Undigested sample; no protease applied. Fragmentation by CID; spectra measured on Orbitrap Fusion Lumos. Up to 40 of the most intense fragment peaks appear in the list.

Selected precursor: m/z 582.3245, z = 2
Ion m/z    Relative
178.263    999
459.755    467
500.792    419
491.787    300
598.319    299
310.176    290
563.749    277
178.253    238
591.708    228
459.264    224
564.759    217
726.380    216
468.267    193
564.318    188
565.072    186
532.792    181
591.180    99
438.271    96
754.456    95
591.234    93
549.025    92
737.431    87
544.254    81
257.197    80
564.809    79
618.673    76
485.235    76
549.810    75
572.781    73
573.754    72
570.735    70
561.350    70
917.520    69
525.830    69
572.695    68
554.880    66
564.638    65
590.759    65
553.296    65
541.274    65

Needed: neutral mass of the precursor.
Neutral mass: 1162.634 Da; formula: (m/z − 1.00728) × 2.

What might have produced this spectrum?
1) VEQQIQKKY - confident

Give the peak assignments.
310.176  y2
438.271  y3
459.755  y7-NH3^2
468.267  y7^2
485.235  b4
491.787  b8^2
532.792  y8^2
598.319  b5
726.380  b6

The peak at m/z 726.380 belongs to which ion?
m/z 726.380 is due to b6, that is, the first 6 residues (VEQQIQ), charge 1+.

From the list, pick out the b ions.
b4, b5, b6 and b8.

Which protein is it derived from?
Nesprin-2 (SYNE2, Q8WXH0), residues 2610 to 2618.